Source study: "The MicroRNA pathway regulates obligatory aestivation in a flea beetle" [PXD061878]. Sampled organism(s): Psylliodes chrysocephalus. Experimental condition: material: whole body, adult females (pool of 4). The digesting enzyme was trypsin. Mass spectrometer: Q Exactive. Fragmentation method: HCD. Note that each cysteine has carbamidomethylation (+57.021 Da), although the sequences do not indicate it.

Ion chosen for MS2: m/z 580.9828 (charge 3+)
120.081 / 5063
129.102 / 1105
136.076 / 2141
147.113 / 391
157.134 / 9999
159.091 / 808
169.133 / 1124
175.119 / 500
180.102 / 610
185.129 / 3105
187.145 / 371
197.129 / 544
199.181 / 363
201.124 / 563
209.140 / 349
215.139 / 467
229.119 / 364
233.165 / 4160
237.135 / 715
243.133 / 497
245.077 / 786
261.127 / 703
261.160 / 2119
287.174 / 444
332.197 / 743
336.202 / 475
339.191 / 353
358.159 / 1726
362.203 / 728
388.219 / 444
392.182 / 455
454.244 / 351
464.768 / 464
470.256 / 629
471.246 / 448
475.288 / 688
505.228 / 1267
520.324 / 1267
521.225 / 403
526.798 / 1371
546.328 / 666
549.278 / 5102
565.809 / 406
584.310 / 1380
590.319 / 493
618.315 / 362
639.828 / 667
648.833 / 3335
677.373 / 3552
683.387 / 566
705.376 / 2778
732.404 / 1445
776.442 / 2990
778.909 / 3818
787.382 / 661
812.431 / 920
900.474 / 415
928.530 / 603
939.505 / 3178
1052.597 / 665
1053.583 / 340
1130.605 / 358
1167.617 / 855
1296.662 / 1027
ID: AIFLEDLYVKPNYR 99%
PTMs: none | Molecular formula: C83H125N19O22 | Error: +1.1 ppm | Explained intensity: 78% | Bonds covered: 10 of 13 | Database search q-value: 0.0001 | Protein: N-acetyltransferase domain-containing protein (PSYICH_LOCUS9070, A0A9P0GGN0) | Measured neutral mass: 1739.927 Da
Assignments: 175.12 is y1; 549.28 is y4; 677.37 is y5; 339.19 is y5^2; 776.44 is y6; 939.51 is y7; 470.26 is y7^2; 1052.60 is y8; 526.80 is y8^2; 1167.62 is y9; 584.31 is y9^2; 1296.66 is y10; 648.83 is y10^2; 705.38 is y11^2; 778.91 is y12^2; 185.13 is b2; 332.20 is b3; 639.83 is y10-18^2; 157.13 is a2; 201.12 is int. DL-28; 215.14 is int. LE-28; 229.12 is int. DL; 233.17 is int. IF-28; 243.13 is int. LE; 245.08 is int. ED; 261.16 is int. IF; 358.16 is int. LED; 392.18 is int. DLY; 471.25 is int. LEDL; 505.23 is int. FLED; 521.23 is int. EDLY; 120.08 is immonium F; 136.08 is immonium Y
Probably mixed in: HVVIAYEPVWAIGTGK, 3+, precursor 580.65. Ions: 147.11 is y1; 237.14 is b2; 336.20 is b3; 362.20 is y4; 475.29 is y5; 520.32 is b5; 546.33 is y6; 683.39 is b6; 732.40 is y7; 812.43 is b7; 928.53 is y9